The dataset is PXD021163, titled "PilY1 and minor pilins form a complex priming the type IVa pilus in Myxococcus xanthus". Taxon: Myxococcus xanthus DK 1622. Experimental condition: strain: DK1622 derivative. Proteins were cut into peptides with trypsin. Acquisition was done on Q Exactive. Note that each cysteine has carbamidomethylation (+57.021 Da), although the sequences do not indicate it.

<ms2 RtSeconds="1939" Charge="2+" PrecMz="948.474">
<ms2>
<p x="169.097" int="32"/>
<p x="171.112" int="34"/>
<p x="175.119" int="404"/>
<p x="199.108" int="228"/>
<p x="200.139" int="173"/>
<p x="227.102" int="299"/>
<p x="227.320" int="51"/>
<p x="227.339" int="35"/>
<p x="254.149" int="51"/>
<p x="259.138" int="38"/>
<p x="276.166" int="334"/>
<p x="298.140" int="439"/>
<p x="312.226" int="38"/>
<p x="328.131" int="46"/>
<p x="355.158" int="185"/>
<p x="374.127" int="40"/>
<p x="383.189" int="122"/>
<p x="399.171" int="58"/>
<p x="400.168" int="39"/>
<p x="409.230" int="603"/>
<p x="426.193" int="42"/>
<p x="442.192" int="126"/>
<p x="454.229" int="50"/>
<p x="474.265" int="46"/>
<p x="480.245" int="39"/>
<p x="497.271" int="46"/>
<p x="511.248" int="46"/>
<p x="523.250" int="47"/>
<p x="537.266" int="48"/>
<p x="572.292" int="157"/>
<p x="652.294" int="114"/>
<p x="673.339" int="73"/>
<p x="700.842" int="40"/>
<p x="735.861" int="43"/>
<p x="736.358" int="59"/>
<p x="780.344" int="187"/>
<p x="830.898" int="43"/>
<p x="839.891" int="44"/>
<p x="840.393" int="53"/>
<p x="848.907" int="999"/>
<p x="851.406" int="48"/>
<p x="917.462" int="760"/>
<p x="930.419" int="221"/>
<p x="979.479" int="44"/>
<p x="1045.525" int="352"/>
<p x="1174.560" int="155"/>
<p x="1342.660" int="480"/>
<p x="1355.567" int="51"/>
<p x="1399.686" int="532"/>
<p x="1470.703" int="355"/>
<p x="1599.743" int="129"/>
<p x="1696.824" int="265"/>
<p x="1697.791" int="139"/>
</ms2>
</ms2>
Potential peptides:
- AKPEAGPAEQPFTYPHR (confidence 99%)
Mods: none | Chemical formula: C86H126N24O25 | Matched intensity: 78% | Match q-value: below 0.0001 | Species: Myxococcus xanthus | Order not fixed by the main ion series: A1-K2, P7-A8, P11-F12, P15-H16
Labelled peaks: 175.119 y_1; 409.230 y_3; 572.292 y_4; 673.339 y_5; 917.462 y_7; 1045.525 y_8; 1174.560 y_9; 1342.660 y_11; 1399.686 y_12; 1470.703 y_13; 735.861 y_13++; 1599.743 y_14; 1696.824 y_15; 848.907 y_15++; 200.139 b_2; 497.271 b_5; 979.479 b_10; 839.891 y_15-H2O++; 840.393 y_15-NH3++; 480.245 b_5-NH3; 537.266 b_6-NH3; 169.097 int. PA; 199.108 int. PE-CO; 227.102 int. PE; 298.140 int. PEA; 355.158 int. EQP; 523.250 int. PAEQP; 736.358 y_13++ isotope